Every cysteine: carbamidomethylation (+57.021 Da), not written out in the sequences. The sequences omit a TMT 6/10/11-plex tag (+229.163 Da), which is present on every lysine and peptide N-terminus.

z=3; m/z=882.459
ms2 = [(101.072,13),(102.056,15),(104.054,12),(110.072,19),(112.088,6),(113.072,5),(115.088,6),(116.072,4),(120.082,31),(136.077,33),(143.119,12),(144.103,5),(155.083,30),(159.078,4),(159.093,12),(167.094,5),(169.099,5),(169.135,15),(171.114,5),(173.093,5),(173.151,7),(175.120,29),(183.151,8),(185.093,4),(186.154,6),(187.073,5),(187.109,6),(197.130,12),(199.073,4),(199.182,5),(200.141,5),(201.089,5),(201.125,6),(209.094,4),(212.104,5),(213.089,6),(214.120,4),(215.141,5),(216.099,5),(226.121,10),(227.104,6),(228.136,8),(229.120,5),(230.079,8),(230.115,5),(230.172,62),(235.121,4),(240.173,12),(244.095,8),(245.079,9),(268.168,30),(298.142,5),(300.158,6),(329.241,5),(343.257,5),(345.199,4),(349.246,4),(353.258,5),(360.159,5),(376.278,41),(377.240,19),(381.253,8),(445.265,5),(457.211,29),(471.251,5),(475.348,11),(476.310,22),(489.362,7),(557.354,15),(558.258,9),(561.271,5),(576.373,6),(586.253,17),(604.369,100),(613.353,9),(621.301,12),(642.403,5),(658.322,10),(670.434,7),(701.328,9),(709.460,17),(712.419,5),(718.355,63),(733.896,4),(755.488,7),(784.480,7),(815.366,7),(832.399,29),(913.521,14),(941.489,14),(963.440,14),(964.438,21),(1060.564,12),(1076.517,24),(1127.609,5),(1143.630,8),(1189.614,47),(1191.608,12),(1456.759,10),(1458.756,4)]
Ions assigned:
175.12,y1
621.30,y5
718.36,y6
832.40,y7
963.44,y8
1076.52,y9
377.24,b1
476.31,b2
604.37,b3
1060.56,b7
1189.61,b8
701.33,y6-NH3
815.37,y7-NH3
349.25,a1
576.37,a3
268.17,int(PGL)
360.16,int(PFD)
381.25,int(PGLL)
457.21,int(PPFD)
586.25,int(PPFDE)
101.07,imm Q
102.06,imm E
104.05,imm M
112.09,imm R-NH3
120.08,imm F
136.08,imm Y
230.17,cleaved tag
Leading candidate: FVQPPFDEPGLLLMNPPYGER (confidence 99%)
Elemental formula: C121[13C]4H186N27[15N]O33S
Backbone bonds with an ion: 11 of 20
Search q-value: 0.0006
Protein match: Class I SAM-dependent RNA methyltransferase (H16_A3133, Q0K713)
Location: 305-325
Species: Cupriavidus necator
Precursor neutral mass: 2644.355 Da
Order taken from the database: P4-D7, P9-L12, P17-E20

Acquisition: The biological source of the sample is Cupriavidus necator H16. Sample details: strain: H16; material: cells. Protein cleavage by trypsin. Mass spectrometer used: Q Exactive. Note that fragments of known charge are reported as if singly charged.